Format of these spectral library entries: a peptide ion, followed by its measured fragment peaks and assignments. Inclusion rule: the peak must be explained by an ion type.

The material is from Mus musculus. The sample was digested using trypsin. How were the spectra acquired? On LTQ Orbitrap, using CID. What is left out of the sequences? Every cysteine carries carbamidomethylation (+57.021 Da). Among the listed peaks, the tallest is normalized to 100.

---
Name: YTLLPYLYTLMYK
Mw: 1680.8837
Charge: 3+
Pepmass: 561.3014
Mz: [237.123, 265.117, 310.175, 409.708, 441.215, 457.245, 466.250, 491.286, 554.298, 587.302, 588.338, 596.307, 655.346, 700.387, 700.887, 733.390, 751.400, 800.398, 818.408, 864.484, 1027.549]
abundance: [12, 13, 10, 73, 37, 9, 34, 17, 27, 26, 20, 16, 43, 18, 21, 9, 87, 12, 100, 40, 10]
label: ["a2", "b2", "y2", "y6^2+", "y3", "y7-H2O^2+", "y7^2+", "b4", "y4", "y9-H2O^2+", "b5", "y9^2+", "y5", "y11-H2O^2+", "y11-H2O^2+ M+1", "b6-H2O", "b6", "y6-H2O", "y6", "b7", "b8"]
Conf.: 0.99